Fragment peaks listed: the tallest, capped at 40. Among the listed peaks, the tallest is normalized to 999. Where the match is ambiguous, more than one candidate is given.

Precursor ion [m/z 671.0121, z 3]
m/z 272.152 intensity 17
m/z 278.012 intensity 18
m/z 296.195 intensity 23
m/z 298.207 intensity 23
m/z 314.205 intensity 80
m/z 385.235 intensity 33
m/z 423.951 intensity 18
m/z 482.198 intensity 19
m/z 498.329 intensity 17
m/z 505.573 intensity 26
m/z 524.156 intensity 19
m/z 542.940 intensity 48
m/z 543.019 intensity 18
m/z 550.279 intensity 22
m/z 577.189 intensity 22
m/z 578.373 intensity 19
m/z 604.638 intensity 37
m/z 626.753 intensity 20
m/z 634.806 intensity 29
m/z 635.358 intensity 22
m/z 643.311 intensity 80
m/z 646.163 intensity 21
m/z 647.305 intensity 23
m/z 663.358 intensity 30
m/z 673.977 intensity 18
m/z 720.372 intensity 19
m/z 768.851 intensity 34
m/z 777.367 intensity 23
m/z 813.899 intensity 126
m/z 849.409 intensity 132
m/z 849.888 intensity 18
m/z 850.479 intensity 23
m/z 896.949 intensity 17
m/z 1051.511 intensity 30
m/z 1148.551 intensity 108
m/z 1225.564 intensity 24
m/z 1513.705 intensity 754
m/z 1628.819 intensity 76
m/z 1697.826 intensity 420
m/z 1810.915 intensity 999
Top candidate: TVLALPMHPYLGAEDQQK
Probability: 90%
Not ruled out: n/a
Mods: none; Elemental formula: C90H143N23O27S; Monoisotopic mass: 2010.0244 Da; Mass error: -5.0 ppm; Explained intensity: 81%; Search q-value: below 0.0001; Measured neutral mass: 2010.014 Da; Peptide ends: one end was not made by the enzyme; Stretches of unproven order: T1-V2, P6-M7, Y10-A13, E14-K18
Fragment annotation: 296.20: b3-H2O | 314.21: b3 | 498.33: b5 | 634.81: y11-NH3++ | 643.31: y11++ | 647.31: y5 | 813.90: y14++ | 849.41: y15++ | 896.95: y16-H2O++ | 1051.51: y9 | 1148.55: y10 | 1513.71: y13 | 1697.83: y15 | 1810.92: y16

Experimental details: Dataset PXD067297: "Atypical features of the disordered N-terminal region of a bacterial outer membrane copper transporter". Source organism: Caulobacter vibrioides NA1000. Experimental condition: strain: NA1000; medium: PYE. The peptides result from digestion with trypsin. The peptides were measured on timsTOF Pro.